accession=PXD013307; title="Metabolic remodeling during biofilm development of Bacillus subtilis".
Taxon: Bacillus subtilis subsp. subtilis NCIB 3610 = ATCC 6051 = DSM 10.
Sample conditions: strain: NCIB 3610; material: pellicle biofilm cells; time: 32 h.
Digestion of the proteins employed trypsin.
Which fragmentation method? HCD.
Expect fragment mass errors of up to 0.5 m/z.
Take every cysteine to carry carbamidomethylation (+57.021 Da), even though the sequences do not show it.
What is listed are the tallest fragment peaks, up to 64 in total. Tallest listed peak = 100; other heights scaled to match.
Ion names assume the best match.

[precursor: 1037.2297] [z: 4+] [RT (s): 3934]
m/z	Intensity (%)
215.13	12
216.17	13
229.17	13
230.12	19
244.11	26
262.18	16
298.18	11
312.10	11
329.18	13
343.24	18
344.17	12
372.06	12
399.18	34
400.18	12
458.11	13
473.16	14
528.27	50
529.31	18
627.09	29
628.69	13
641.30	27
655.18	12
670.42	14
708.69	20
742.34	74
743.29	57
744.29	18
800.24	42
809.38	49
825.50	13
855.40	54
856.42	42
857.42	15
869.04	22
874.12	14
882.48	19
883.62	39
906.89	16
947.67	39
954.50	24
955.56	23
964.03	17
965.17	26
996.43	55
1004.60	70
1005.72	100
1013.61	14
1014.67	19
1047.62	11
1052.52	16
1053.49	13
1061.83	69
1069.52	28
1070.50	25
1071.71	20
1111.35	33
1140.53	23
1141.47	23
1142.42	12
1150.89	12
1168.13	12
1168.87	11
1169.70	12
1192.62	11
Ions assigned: y2 (262.18), y3 (399.18), y4 (528.27), y5 (641.30), y6 (742.34), y7 (855.40), y8 (954.50), y9 (1069.52), y10 (1140.53), y17^2 (964.03), y18^2 (1013.61), b4 (473.16), b19^2 (1168.13), b2 or y2-H2O (244.11), b16^2 or y18-H2O^2 (1004.60), y9-NH3 or b17-NH3^2 (1052.52), y3 isotope (400.18), y4 isotope (529.31)
Plausible peptides: {"NETQIHTHMCYSNFEDIVDTINDLDADVITIEHSR": "very high, 99%"}
Modifications: only the fixed ones
Calculated mass: 4144.8742 Da
Matched intensity: 33%
Protein's organism: Bacillus subtilis
Observed mass: 4144.890 Da
Residues whose order the peaks leave open: N1-Q4, I5-I17, T20-D25, S34-R35